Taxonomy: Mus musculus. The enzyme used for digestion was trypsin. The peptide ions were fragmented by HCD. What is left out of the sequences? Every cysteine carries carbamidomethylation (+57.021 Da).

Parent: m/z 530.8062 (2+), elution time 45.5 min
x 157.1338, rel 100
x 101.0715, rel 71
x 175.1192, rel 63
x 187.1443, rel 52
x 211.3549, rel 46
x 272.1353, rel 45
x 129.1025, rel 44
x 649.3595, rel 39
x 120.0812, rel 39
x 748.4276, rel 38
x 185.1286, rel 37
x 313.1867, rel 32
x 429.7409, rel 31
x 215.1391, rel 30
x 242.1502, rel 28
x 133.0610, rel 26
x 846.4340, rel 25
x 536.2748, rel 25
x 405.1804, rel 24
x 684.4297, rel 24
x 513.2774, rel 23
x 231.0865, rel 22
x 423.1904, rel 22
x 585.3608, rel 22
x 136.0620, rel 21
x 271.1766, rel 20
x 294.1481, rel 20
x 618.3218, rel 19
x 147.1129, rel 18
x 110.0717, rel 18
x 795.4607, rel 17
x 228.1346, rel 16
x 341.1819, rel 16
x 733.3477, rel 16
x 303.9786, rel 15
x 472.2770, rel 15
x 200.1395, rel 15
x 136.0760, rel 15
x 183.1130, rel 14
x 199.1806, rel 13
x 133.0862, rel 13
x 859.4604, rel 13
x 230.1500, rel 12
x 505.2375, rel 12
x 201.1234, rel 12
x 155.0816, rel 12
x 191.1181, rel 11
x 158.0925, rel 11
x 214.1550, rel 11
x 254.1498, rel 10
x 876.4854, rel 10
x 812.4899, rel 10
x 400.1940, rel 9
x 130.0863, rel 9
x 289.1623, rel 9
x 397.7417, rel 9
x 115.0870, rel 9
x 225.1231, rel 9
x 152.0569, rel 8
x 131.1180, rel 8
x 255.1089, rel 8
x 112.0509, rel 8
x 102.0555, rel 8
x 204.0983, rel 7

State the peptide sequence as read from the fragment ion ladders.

Precursor record: m/z 530.8062 | charge 2+ | neutral mass 1059.598 Da.

y series from the C-terminal end, starting value H2O + H+ (19.018):
y1 147.1129: +128.0951 = K
y2 294.1481: +147.0352 = M(+15.99)
y3 423.1904: +129.0423 = E
y4 536.2748: +113.0844 = L/I
y5 649.3595: +113.0847 = L/I
y6 748.4276: +99.0681 = V
y7 876.4854: +128.0578 = Q
Gap between the last y ion and the whole peptide (MH+): 184.12 = perhaps A + L/I (order unknown)

The b ladder begins at 1.007 (a proton) and is read from the N-terminus:
b2 185.1286: +184.1213 = perhaps A + L/I (order unknown)
b3 313.1867: +128.0581 = Q

So far the sequence reads [184.1213 Da]QVLLEM(ox)K, with masses in place of the unread parts. I and L are not distinguished.

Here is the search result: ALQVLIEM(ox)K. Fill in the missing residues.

184.1213 Da is AL, whose residues add up to 184.121.
The peptide's calculated mass is 1059.600 Da.

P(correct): 99%
Fragment ions: imm(Q) at 101.0715, imm(E) at 102.0555, y1-H2O at 129.1025, y1-NH3 at 130.0863, y1 at 147.1129, a2 at 157.1338, b2 at 185.1286, y2-CH4SO at 230.1500, y2 at 294.1481, b3 at 313.1867, y3-H2O at 405.1804, y3 at 423.1904, y7-H2O++ at 429.7409, y4-CH4SO at 472.2770, y4 at 536.2748, y5-CH4SO at 585.3608, y5 at 649.3595, y6-CH4SO at 684.4297, y6 at 748.4276, y7-CH4SO at 812.4899, y7-NH3 at 859.4604, y7 at 876.4854